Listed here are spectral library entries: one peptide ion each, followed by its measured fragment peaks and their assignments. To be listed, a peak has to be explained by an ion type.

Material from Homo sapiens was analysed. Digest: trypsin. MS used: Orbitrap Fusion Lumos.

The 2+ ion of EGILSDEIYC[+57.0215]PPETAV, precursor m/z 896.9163
peak_mz = 145.097 i = 10 assignment = int(TA-CO)
peak_mz = 173.092 i = 16 assignment = int(TA)
peak_mz = 189.123 i = 7 assignment = y(2)
peak_mz = 195.112 i = 8 assignment = int(PP)
peak_mz = 227.102 i = 8 assignment = int(PE)
peak_mz = 272.165 i = 6 assignment = a(3)
peak_mz = 290.169 i = 5 assignment = y(3)
peak_mz = 300.154 i = 15 assignment = b(3)
peak_mz = 310.137 i = 9 assignment = int(PET-H2O)
peak_mz = 324.155 i = 20 assignment = int(PPE)
peak_mz = 328.149 i = 6 assignment = int(PET)
peak_mz = 395.225 i = 5 assignment = b(4)-H2O
peak_mz = 425.204 i = 20 assignment = int(PPET)
peak_mz = 445.192 i = 10 assignment = int(LSDE)
peak_mz = 482.263 i = 6 assignment = b(5)-H2O
peak_mz = 496.241 i = 8 assignment = int(PPETA)
peak_mz = 516.269 i = 13 assignment = y(5)
peak_mz = 595.310 i = 10 assignment = y(6)-H2O
peak_mz = 613.319 i = 100 assignment = y(6)
peak_mz = 615.296 i = 5 assignment = b(6)
peak_mz = 726.334 i = 8 assignment = b(7)-H2O
peak_mz = 744.342 i = 14 assignment = b(7)
peak_mz = 839.416 i = 6 assignment = b(8)-H2O
peak_mz = 857.423 i = 15 assignment = b(8)
peak_mz = 1180.532 i = 9 assignment = b(10)
Estimated confidence: 0.99